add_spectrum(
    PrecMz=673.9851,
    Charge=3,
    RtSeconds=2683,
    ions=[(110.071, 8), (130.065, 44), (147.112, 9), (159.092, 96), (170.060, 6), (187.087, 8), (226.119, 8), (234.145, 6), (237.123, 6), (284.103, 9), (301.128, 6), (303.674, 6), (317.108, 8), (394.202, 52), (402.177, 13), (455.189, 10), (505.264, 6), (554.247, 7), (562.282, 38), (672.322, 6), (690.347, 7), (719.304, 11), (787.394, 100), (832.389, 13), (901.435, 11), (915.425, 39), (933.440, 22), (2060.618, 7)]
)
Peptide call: TYHTTDLTWNPQGGDVSK
Posterior probability: 99%
Modifications: none
Formula: C88H130N24O31
Backbone bonds with an ion: 11 of 17
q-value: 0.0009
Measured neutral mass: 2018.933 Da
Order not shown by the fragments: T1-H3, T4-D6, G14-V16
Fragment ions:
mz,ion
110.071,imm(H)
147.112,y1
159.092,imm(W)
226.119,internal PQ
234.145,y2
237.123,a2
301.128,internal YH
394.202,y8++
402.177,b3
455.189,internal HTTD
505.264,y5
562.282,y6
672.322,y7-H2O
690.347,y7
719.304,b6
787.394,y8
832.389,b7
901.435,y9
915.425,b8-H2O
933.440,b8

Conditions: Virions purified by sucrose gradient, lysed in 0.5% SDS at 65°C, TCA precipitated, reduced with DTT, alkylated with iodoacetamide, trypsin digested; nanoLC-MS/MS on EASY-nLC 1200 with Q Exactive Plus, Mascot search. Sample details: organism: Medusavirus; material: purified virus particles; extract: whole virion proteins, tryptic digest; genome: AP018495. Proteins were proteolysed with trypsin. The measurements were made on Q Exactive Plus.